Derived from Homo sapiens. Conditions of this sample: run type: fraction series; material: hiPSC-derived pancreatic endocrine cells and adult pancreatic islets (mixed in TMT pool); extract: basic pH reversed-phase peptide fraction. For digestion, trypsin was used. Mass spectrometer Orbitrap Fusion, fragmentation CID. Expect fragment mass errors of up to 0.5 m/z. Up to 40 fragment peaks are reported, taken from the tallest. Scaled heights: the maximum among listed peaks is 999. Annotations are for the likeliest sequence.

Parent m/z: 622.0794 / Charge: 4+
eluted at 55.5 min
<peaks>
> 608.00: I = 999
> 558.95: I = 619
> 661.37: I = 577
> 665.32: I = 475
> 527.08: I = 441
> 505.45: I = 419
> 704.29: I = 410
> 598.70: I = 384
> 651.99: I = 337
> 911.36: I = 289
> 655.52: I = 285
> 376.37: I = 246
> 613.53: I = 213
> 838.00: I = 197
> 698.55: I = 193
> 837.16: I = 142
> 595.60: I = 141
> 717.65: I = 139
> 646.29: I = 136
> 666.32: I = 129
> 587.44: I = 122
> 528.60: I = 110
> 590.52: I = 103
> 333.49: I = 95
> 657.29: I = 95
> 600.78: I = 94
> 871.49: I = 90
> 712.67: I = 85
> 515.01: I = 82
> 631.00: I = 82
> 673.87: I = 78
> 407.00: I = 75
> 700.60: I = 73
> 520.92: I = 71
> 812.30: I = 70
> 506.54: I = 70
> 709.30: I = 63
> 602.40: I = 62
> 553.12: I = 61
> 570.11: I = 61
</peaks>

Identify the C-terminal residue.
K = lysine.

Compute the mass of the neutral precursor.
2484.288 Da [(m/z − 1.00728) × 4].

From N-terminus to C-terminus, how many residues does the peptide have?
A total of 15 residues.

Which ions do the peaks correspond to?
y1 +K[TMT6plex] = 376.37 | y2 +E = 505.45 | y3 +C[Carbamidomethyl] = 665.32 | y3(2+) = 333.49 | y4 +F = 812.30 | y4(2+) = 407.00 | y7(2+) +SC[Carbamidomethyl]N = 587.44 | y9(2+) +PY = 717.65 | b6(2+) = 527.08 | b8(2+) +PY = 657.29 | b9(2+) +S = 700.60 | b10(3+) +C[Carbamidomethyl] = 520.92 | b11(3+) +N = 558.95 | b12(2+) +F = 911.36 | b12(3+) = 608.00 | b13(3+) +C[Carbamidomethyl] = 661.37 | b14(3+) +E = 704.29 | y2 M+1 = 506.54 | y3 M+1 = 666.32

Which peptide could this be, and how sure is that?
[TMT6plex]-IHSGAK[TMT6plex]PYSC[Carbamidomethyl]NFC[Carbamidomethyl]EK[TMT6plex]
Confidence: confident

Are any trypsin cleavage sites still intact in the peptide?
Zero missed sites.

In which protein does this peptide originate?
Zinc finger protein 384 (ZNF384, Q8TF68), residues 277 to 291.

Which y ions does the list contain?
y1, y2, y3, y4, y7 and y9.

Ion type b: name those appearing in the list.
b6, b8, b9, b10, b11, b12, b13 and b14.